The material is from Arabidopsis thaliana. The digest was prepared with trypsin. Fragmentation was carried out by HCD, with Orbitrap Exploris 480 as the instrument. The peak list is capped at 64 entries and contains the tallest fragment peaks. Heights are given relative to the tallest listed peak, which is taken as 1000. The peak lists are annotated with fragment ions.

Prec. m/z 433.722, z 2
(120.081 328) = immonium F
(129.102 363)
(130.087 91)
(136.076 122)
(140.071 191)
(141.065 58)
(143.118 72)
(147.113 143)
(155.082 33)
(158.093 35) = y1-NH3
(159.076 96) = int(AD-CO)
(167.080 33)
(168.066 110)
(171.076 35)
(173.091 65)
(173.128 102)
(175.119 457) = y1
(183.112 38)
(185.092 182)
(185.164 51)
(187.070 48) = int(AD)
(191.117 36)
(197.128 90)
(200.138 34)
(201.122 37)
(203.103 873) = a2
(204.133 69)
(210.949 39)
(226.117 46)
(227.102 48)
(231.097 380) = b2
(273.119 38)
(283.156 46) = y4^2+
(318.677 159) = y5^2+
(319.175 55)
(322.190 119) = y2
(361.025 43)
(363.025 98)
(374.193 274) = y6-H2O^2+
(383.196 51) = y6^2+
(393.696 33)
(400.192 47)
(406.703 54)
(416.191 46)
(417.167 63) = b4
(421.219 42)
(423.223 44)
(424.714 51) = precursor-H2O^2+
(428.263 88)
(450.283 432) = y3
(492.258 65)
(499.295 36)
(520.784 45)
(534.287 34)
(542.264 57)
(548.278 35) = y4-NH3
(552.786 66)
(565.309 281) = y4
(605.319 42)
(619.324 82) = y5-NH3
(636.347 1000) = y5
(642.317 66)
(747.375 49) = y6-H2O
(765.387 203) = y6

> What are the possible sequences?
TEADKFR (confidence 0.99)

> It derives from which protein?
ATP synthase subunit b, chloroplastic (atpF, P56759), residues 90 to 96.

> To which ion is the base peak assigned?
At m/z 636.347: y5, corresponding to the last 5 residues (ADKFR), charge 1+.